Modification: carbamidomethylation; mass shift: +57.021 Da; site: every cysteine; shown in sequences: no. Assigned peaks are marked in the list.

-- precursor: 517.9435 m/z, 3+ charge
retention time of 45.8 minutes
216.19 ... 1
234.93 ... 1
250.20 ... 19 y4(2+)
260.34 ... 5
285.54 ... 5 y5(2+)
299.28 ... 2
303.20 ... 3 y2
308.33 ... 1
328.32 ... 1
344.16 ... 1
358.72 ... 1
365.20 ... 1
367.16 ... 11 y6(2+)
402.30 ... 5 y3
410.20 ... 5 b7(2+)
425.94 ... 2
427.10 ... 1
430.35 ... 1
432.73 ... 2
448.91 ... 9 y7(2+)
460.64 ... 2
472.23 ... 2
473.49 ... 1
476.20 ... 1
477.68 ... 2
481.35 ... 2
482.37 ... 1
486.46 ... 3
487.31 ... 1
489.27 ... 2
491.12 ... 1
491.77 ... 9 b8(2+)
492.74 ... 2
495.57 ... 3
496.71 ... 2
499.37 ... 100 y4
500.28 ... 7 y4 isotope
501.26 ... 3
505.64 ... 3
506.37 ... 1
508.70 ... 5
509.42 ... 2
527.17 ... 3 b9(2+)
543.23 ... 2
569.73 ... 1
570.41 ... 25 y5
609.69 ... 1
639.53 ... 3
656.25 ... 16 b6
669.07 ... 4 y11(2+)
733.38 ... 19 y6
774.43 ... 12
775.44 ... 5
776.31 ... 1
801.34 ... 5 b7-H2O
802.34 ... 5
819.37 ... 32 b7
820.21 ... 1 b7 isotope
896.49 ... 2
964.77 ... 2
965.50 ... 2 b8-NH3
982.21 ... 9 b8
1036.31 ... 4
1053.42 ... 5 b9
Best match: TNLDVLYYAPVQR
Confidence: very strong, 99%
Alternative assignments: none close
Intensity explained: 75%; Bonds covered: 7 of 12; Precursor neutral mass: 1550.809 Da

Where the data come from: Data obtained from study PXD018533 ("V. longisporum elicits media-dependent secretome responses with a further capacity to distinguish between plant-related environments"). The sample is from Verticillium longisporum. The digestion used trypsin. The mass spectrometer used was LTQ Orbitrap Velos, with CID as the fragmentation method. Low-resolution MS/MS; allow 0.5 m/z on fragment masses.